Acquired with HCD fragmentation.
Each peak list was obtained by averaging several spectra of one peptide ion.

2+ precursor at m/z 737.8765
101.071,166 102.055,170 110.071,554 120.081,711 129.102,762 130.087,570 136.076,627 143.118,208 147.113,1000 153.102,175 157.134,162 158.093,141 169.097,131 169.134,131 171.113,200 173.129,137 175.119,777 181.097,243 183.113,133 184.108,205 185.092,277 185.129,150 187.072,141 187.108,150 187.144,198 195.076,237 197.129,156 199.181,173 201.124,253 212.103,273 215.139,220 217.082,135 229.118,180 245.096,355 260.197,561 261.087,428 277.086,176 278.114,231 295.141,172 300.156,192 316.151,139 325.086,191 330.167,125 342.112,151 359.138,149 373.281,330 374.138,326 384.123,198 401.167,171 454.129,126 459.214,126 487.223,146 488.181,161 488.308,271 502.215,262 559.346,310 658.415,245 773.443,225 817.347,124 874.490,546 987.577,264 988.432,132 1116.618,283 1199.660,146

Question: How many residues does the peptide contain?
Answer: 13 residues in total.

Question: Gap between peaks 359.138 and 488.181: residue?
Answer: The gap is 129.043, which matches glutamate (E), residue mass 129.043.

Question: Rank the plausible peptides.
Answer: NPM[Oxidation]ELTDVADLLK
ID confidence: 0.99

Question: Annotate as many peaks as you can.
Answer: imm(E) at 102.055, y1-H2O at 129.102, y1-NH3 at 130.087, y1 at 147.113, a2 at 184.108, b2-NH3 at 195.076, b2 at 212.103, y2 at 260.197, b3-CH4SO at 295.141, internal ADL at 300.156, internal TDV at 316.151, internal LTD at 330.167, b3-NH3 at 342.112, b3 at 359.138, y3 at 373.281, internal PM[Oxidation]E at 374.138, internal DVAD at 401.167, internal ELTD at 459.214, internal PM[Oxidation]EL at 487.223, b4 at 488.181, y4 at 488.308, y5 at 559.346, y6 at 658.415, y7 at 773.443, b7 at 817.347, y8 at 874.490, y9 at 987.577, y10 at 1116.618, y11-CH4SO at 1199.660